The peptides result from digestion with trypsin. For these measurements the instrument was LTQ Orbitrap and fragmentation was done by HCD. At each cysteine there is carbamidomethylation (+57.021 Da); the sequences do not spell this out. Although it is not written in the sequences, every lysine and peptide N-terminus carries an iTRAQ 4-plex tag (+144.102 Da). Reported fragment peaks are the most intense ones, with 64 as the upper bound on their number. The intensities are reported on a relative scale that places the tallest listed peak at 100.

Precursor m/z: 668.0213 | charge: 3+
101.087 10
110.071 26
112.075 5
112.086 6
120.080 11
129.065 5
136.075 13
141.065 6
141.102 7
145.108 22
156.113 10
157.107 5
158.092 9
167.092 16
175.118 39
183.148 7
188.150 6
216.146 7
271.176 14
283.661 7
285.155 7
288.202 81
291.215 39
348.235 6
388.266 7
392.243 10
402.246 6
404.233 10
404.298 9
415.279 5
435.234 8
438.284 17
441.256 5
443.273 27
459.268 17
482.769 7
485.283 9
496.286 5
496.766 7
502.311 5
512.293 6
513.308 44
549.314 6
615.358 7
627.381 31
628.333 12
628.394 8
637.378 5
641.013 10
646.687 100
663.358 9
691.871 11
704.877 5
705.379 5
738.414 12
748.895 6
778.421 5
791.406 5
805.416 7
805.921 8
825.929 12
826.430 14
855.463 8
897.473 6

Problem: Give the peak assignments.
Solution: y1 = 175.118; y2 = 288.202; y5 = 627.381; y6++ = 392.243; y8++ = 513.308; y11++ = 663.358; b1 = 216.146; b3 = 443.273; y1-H2O = 157.107; y1-NH3 = 158.092; y2-NH3 = 271.176; b4-H2O = 512.293; a1 = 188.150; a3 = 415.279; prec-CH4SO+++ = 646.687; internal-LERP = 496.286; immonium R-NH3 = 112.086; whole tag = 145.108

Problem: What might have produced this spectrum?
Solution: ALNSM(+15.99)GQDLERPLELR (confident)

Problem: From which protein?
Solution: Desmoglein-1 (DSG1, Q02413), residues 129 to 144.